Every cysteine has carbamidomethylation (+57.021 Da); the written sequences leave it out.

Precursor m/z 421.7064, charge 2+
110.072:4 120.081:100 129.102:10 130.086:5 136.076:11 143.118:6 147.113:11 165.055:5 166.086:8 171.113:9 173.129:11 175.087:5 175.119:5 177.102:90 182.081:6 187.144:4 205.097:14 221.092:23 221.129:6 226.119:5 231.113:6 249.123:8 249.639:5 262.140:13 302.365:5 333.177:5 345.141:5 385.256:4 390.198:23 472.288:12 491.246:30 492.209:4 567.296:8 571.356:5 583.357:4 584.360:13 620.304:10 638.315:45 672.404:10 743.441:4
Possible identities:
- GFFTGADK 0.99
Theoretical neutral mass: 841.3970 Da | Precursor error: +1.5 ppm | Cleavages seen: 6 of 7 | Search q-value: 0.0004
Peak labels: y1 (147.11), y2 (262.14), y3 (333.18), y4 (390.20), y5 (491.25), y6 (638.32), b2 (205.10), y1-H2O (129.10), y1-NH3 (130.09), y6-H2O (620.30), a2 (177.10), FT-CO internal (221.13), FT-H2O internal (231.11), FT internal (249.12), TGAD internal (345.14), imm. F (120.08)

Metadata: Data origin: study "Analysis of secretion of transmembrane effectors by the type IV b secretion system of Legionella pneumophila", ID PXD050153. Organism of origin: Legionella pneumophila. For digestion, trypsin was used. Note that the data were acquired on Q Exactive with HCD fragmentation.